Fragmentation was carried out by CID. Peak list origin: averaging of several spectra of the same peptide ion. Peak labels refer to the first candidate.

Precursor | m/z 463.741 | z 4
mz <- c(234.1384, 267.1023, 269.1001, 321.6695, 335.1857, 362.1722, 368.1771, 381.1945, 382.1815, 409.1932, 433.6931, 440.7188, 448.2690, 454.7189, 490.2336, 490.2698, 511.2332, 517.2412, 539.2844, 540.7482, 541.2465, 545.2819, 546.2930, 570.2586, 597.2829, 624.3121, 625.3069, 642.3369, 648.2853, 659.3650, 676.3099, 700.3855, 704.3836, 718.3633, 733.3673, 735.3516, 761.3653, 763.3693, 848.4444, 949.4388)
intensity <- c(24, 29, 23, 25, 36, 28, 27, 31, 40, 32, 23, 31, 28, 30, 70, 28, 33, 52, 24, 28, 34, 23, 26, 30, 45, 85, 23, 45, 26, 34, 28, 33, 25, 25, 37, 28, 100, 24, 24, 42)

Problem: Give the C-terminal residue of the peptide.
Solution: K, that is, lysine.

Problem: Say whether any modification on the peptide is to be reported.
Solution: No, there is none to report.

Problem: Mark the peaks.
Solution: 234.1384 y2; 335.1857 y3; 448.2690 y4; 659.3650 y6; 546.2930 y10++; 382.1815 b3; 511.2332 b4; 624.3121 b5; 761.3653 b6; 381.1945 b6++; 454.7189 b7++; 490.2336 b8++; 597.2829 b10++; 545.2819 y5-NH3; 642.3369 y6-NH3; 321.6695 y6-NH3++; 733.3673 a6; 267.1023 int HE; 269.1001 int MH; 517.2412 int HEIH; 625.3069 b5 M+1

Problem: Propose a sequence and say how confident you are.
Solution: LMHEIHFAVDPNLTSK
Confidence in the match: near certain, 99%

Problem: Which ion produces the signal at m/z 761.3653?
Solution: m/z 761.3653 is assigned as b6, that is, the first 6 residues (LMHEIH), charge 1+.